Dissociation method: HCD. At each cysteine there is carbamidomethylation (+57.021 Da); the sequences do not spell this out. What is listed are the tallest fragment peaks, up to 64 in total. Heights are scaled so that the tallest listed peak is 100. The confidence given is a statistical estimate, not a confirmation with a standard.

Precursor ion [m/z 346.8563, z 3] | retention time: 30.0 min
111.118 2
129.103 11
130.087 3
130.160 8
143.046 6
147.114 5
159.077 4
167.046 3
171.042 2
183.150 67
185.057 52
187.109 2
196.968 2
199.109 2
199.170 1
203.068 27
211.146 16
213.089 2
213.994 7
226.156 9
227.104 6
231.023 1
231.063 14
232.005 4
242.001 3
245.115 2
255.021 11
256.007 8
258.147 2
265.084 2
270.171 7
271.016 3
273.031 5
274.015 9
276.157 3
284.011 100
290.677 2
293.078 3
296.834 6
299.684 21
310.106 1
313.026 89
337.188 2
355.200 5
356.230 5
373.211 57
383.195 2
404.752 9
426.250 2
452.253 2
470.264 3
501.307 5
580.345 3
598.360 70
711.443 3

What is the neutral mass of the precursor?
Result 1037.547 Da; calc: (m/z − 1.00728) × 3.

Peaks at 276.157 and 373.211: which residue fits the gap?
A gap of 97.054 fits proline (P), residue mass 97.053.

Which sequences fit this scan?
DDPIPKPEK 0.99

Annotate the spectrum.
129.103  y_1-H2O+
130.087  y_1-NH3+
147.114  y_1+
187.109  y_3++
203.068  a_2+
231.063  b_2+
258.147  y_2-H2O+
270.171  y_7+++
276.157  y_2+
290.677  y_5-H2O++
299.684  y_5++
310.106  b_3-H2O+
355.200  y_3-H2O+
356.230  y_6++
373.211  y_3+
404.752  y_7++
452.253  internal PKPE
501.307  y_4+
580.345  y_5-H2O+
598.360  y_5+
711.443  y_6+